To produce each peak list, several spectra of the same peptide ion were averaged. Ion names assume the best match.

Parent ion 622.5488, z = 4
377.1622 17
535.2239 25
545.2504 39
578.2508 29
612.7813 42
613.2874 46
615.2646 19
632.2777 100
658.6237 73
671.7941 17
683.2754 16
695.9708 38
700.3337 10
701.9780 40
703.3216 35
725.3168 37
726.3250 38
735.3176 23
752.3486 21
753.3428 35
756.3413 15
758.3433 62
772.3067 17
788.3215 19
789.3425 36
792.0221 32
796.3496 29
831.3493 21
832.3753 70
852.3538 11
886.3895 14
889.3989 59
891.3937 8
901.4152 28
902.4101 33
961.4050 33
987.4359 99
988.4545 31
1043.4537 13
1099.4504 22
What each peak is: 377.1622 y3; 535.2239 y5; 632.2777 y6; 703.3216 y7; 832.3753 y8; 961.4050 y9; 545.2504 y10++; 831.3493 y15++; 987.4359 y18++; 658.6237 y18+++; 725.3168 y20+++; 758.3433 y21+++; 792.0221 y22+++; 615.2646 y6-NH3; 886.3895 y16-H2O++; 1043.4537 y19-NH3++
Putative peptide: LTVAEPSKEENAEKEEAPASDDK - near certain, 99%
Molecular formula: C103H167N27O44 | Calculated mass: 2486.1660 Da | Explained intensity: 51% | Cleavages seen: 12 of 22

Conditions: The sample comes from Zea mays. Fragmentation was carried out by CID.